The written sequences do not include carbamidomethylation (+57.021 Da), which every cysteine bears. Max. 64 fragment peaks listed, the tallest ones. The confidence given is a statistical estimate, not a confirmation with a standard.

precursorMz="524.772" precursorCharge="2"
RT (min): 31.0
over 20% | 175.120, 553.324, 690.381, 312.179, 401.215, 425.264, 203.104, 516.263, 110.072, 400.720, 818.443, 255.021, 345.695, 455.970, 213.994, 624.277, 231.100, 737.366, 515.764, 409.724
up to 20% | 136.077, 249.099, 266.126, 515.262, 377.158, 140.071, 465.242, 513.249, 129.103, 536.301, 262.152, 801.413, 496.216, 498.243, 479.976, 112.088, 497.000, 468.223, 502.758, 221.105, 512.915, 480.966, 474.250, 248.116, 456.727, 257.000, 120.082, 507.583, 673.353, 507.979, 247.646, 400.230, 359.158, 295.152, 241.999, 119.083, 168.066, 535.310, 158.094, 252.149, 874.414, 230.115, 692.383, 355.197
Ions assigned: 175.120 (y1) | 553.324 (y4) | 690.381 (y5) | 312.179 (y2) | 401.215 (y6-NH3++) | 425.264 (y3) | 203.104 (a2) | 110.072 (Imm-H) | 818.443 (y6) | 345.695 (y5++) | 624.277 (b5) | 231.100 (b2) | 737.366 (b6) | 515.764 (precursor-H2O++) | 409.724 (y6++) | 266.126 (int(QH)) | 536.301 (y4-NH3) | 801.413 (y6-NH3) | 496.216 (b4) | 112.088 (Imm-R-NH3) | 468.223 (a4) | 474.250 (y7++) | 673.353 (y5-NH3) | 359.158 (b3) | 295.152 (y2-NH3) | 535.310 (y4-H2O) | 158.094 (y1-NH3) | 874.414 (b7)
Sequence: TQ(deam)QHQIHR
Certainty: 99%
Modifications: deamidation on Q2
Molecular formula: C43H69N17O14
Theoretical neutral mass: 1047.5210 Da
Share of listed intensity explained: 64%
Bond coverage: 7 of 7
Precursor neutral mass: 1047.529 Da

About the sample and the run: The sample comes from Homo sapiens. Fragmented by HCD.